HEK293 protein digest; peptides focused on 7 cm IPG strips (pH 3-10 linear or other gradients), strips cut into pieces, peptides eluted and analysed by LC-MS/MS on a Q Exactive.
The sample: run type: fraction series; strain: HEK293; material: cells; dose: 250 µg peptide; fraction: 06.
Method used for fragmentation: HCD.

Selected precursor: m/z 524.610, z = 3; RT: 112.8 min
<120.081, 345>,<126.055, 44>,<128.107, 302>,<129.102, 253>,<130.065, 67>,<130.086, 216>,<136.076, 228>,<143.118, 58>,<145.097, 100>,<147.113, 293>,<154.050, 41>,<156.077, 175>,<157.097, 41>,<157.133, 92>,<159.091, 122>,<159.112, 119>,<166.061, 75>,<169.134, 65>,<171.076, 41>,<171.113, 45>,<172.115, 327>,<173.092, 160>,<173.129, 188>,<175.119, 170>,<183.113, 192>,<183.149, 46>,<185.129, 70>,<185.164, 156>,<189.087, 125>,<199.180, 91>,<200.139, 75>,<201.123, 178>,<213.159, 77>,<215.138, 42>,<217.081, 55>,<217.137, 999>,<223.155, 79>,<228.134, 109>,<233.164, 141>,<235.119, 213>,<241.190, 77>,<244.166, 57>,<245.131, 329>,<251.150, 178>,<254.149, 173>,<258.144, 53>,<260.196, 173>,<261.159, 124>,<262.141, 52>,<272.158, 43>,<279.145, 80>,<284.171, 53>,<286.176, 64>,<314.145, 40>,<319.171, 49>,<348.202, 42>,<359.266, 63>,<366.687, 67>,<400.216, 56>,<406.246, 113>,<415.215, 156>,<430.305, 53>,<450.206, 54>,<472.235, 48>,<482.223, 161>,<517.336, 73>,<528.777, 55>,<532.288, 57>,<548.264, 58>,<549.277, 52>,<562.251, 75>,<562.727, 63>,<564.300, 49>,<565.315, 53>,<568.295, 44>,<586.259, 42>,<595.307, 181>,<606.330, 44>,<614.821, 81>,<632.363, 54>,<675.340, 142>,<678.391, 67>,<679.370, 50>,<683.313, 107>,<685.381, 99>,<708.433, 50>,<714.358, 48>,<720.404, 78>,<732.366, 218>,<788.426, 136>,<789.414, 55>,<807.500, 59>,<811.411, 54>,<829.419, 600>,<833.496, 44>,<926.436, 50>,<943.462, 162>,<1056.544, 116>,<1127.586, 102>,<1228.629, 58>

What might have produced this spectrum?
MLVTALNPHIGYDK (prob. 0.99)

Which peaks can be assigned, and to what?
y1 at 147.113; y2 at 262.141; y4 at 482.223; y5 at 595.307; y6 at 732.366; y6(2+) at 366.687; y7 at 829.419; y7(2+) at 415.215; y8 at 943.462; y8(2+) at 472.235; y9 at 1056.544; y9(2+) at 528.777; y10 at 1127.586; y10(2+) at 564.300; y11 at 1228.629; y11(2+) at 614.821; b2 at 245.131; y1-H2O at 129.102; y1-NH3 at 130.086; y6-H2O at 714.358; y7-H2O at 811.411; y8-NH3 at 926.436; b11-H2O(2+) at 565.315; a2 at 217.137; internal VTA-H2O at 254.149; internal VTA at 272.158; internal TAL at 286.176; internal PHI at 348.202; internal TALN at 400.216; internal PHIGYD at 683.313; imm Y at 136.076